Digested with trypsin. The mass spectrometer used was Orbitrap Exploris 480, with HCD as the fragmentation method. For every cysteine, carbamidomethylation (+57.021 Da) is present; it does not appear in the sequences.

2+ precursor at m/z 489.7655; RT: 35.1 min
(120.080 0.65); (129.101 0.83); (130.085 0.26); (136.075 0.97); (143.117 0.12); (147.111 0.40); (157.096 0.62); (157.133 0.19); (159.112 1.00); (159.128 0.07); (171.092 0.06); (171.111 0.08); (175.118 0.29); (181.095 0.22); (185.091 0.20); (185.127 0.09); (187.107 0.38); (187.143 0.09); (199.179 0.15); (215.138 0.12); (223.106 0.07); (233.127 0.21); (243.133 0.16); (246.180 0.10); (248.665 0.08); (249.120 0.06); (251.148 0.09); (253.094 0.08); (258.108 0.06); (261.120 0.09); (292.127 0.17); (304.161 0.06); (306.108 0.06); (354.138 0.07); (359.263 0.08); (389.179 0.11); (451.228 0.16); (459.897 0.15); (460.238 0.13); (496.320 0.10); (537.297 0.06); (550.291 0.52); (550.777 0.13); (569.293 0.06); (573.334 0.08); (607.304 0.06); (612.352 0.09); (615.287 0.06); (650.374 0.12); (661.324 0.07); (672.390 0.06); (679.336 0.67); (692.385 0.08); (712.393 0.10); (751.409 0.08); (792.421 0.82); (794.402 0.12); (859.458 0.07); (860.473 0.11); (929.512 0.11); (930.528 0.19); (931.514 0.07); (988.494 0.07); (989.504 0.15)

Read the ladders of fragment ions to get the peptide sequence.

The precursor sits at m/z 489.7655 with charge 2+, so the neutral mass is 977.516 Da.

The y-ion series, read from the C-terminus, with a start of 19.018 (water plus a proton):
y1 175.118: +156.100 = R
y2 304.161: +129.043 = E
y3 451.228: +147.067 = F
y4 550.291: +99.063 = V
y5 679.336: +129.045 = E
y6 792.421: +113.085 = L/I
From the last y ion to the whole peptide (MH+): 186.10 = a gap, perhaps S + V

What the steps support is <gap 186.10>LEVFER; they leave the rest open. Leu and Ile weigh the same, so both are written L.

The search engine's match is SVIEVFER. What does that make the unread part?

SV accounts for the 186.10 gap (calc. 186.100).
The peptide's calculated mass is 977.518 Da.

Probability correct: 0.99
Annotated peaks:
  120.080 immonium F
  159.112 a2
  175.118 y1
  187.107 b2
  304.161 y2
  451.228 y3
  550.291 y4
  661.324 y5-H2O
  679.336 y5
  792.421 y6